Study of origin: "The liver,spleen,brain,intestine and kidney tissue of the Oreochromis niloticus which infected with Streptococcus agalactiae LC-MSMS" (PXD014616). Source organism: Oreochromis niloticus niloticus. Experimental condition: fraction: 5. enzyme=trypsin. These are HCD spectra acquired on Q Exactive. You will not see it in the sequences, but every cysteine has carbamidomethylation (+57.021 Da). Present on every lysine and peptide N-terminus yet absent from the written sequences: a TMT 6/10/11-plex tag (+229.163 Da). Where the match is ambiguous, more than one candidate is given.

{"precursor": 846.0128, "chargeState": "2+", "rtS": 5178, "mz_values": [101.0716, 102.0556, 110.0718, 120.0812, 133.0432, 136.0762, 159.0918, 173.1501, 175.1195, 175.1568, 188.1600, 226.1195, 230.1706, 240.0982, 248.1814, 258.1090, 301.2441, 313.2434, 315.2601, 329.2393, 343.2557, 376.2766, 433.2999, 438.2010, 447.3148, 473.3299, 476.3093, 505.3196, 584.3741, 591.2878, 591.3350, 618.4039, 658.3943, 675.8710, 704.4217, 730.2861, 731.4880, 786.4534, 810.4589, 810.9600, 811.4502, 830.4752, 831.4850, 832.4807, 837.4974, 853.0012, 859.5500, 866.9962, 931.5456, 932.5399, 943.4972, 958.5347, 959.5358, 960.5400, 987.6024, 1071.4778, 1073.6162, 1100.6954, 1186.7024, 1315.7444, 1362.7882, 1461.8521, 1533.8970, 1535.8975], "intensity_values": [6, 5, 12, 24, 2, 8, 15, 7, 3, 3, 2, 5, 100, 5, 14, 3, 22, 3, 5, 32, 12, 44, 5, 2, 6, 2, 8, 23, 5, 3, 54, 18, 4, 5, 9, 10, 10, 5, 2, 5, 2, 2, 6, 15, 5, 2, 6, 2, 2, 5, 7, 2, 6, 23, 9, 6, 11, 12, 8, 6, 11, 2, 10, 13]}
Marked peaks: [(376.2766, "y1"), (505.3196, "y2"), (618.4039, "y3"), (731.4880, "y4"), (859.5500, "y5"), (987.6024, "y6"), (1100.6954, "y7"), (1362.7882, "y9"), (329.2393, "b1"), (476.3093, "b2"), (591.3350, "b3"), (704.4217, "b4"), (832.4807, "b5"), (960.5400, "b6"), (1073.6162, "b7"), (1186.7024, "b8"), (1315.7444, "b9"), (943.4972, "b6-NH3"), (301.2441, "a1"), (932.5399, "a6"), (837.4974, "p-NH3(2+)"), (101.0716, "Imm-Q"), (102.0556, "Imm-E"), (120.0812, "Imm-F"), (230.1706, "intact tag")]
Best candidate: VFDLQQLIEK
How sure: very high, 99%
PTMs: only the fixed ones; Monoisotopic mass: 1690.0071 Da; Precursor error: +2.3 ppm; Matched intensity: 69%; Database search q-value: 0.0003; From protein: Sterile alpha motif domain-containing protein 9 (LOC102077564, A0A669BM63); Protein's organism: Oreochromis niloticus